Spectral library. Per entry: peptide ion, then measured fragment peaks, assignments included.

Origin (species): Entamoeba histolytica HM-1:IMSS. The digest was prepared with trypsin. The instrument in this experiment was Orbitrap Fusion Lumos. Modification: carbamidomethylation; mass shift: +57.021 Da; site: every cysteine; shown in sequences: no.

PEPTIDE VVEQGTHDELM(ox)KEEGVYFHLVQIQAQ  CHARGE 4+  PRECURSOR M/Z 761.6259
215.139; 55
218.114; 999 "y2"
225.124; 73
228.134; 122 "int(VQ)"
229.118; 90 "int(VE)"
240.098; 55 "int(EQ-H2O)"
242.150; 182 "int(QI)"
244.213; 595
258.109; 60 "int(EQ)"
300.203; 270
328.162; 85 "y3-H2O"
328.187; 64 "b3"
341.219; 67 "int(LVQ)"
352.198; 61
370.207; 53 "int(QIQ)"
660.344; 53
733.396; 54
739.682; 73
749.013; 373 "b19^3"
753.354; 56
753.685; 88
756.854; 105 "b13^2"
765.378; 52
781.034; 57
786.707; 367 "b20^3"
788.407; 62
790.367; 56
796.370; 99
819.731; 256 "b21^3"
821.369; 78 "b14^2"
825.404; 80
829.393; 57
841.084; 108
853.418; 105
856.746; 72
862.417; 365 "b22^3"
866.397; 78 "b8"
885.427; 59
899.420; 70 "b16^2"
900.107; 70 "b23^3"
980.952; 73 "b17^2"
993.564; 91
995.439; 84 "b9"
1021.495; 60
1054.485; 210 "b18^2"
1065.501; 78
1074.527; 62
1080.482; 53
1080.998; 57
1091.519; 69
1108.527; 149 "b10"
1123.016; 178 "b19^2"
1130.026; 66
1179.558; 109 "b20^2"
1185.052; 65
1185.521; 70
1194.056; 83
1197.099; 68
1229.096; 156 "b21^2"
1250.594; 69
1255.561; 114 "b11"
1261.619; 64
1293.120; 147 "b22^2"
1350.163; 81
Assignment confidence: 0.99